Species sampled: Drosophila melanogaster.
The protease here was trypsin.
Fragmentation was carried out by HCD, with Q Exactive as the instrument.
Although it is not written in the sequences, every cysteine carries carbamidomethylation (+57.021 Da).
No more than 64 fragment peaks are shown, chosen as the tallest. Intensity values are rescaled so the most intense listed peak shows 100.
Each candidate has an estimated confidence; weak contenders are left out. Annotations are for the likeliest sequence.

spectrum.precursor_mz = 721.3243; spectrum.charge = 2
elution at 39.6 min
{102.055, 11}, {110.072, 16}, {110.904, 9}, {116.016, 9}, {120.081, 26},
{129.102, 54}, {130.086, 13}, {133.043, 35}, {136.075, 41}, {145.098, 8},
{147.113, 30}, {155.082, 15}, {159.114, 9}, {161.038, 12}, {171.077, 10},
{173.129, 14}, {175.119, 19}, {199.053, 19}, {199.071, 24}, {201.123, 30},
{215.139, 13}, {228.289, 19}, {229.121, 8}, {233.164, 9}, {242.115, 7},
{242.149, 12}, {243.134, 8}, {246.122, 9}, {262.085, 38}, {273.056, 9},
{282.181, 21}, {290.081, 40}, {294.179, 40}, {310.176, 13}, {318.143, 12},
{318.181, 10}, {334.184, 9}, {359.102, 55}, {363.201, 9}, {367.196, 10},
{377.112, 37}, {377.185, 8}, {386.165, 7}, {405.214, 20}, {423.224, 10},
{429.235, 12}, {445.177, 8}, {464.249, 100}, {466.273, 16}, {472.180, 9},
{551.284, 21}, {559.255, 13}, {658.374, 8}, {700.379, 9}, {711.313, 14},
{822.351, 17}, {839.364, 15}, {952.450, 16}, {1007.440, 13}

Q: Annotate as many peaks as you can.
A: 102.055 immonium E, 129.102 y1-18, 130.086 y1-17, 133.043 a1, 136.075 immonium Y, 147.113 y1, 155.082 int(PG), 173.129 int(SL-28), 201.123 int(SL), 242.115 int(SPG), 242.149 int(LQ), 262.085 a2, 290.081 b2, 310.176 y2, 318.143 int(PGY), 359.102 b3-18, 367.196 y3, 377.112 b3, 464.249 y4, 472.180 b4-18, 551.284 y5, 711.313 y6, 822.351 y7-17, 839.364 y7, 952.450 y8

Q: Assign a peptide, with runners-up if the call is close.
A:
- CESLLQCSPGYK: confident

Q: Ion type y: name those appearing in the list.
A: y1, y2, y3, y4, y5, y6, y7 and y8.

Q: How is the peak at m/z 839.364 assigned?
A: m/z 839.364 is labelled y7, which refers to the last 7 residues (QCSPGYK), charge 1+.

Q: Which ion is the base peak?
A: Ion y4 is the peak at m/z 464.249: the last 4 residues (PGYK), charge 1+.

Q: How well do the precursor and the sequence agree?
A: The mass error is -2.6 ppm, as the calculated m/z is 721.3261.